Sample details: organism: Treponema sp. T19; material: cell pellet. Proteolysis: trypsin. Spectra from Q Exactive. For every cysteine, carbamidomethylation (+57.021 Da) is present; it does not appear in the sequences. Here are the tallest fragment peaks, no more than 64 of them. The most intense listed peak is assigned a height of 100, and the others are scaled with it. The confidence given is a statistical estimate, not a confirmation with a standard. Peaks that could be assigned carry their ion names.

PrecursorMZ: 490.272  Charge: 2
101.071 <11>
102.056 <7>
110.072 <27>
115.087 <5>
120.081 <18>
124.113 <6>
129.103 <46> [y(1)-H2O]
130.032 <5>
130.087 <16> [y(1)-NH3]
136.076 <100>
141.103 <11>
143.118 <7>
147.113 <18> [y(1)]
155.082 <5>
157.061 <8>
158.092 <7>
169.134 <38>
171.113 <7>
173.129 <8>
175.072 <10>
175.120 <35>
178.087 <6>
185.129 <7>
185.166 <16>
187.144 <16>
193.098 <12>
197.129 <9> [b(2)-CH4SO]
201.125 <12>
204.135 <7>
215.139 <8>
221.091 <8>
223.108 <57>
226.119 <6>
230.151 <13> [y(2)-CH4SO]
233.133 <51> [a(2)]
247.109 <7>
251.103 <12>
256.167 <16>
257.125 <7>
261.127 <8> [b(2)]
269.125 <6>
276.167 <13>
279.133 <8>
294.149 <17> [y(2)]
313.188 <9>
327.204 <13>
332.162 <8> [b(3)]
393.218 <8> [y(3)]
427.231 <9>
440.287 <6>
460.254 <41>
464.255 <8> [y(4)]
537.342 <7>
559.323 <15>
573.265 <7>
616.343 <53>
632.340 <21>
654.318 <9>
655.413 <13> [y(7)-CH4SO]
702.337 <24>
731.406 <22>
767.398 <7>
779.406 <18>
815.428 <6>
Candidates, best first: {"M(ox)IAALAVM(ox)K": 0.90}
Modifications: oxidation on M1 and oxidation on M8; Molecular formula: C42H78N10O12S2; Cleavages seen: 6 of 8; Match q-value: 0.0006; Neutral mass: 978.529 Da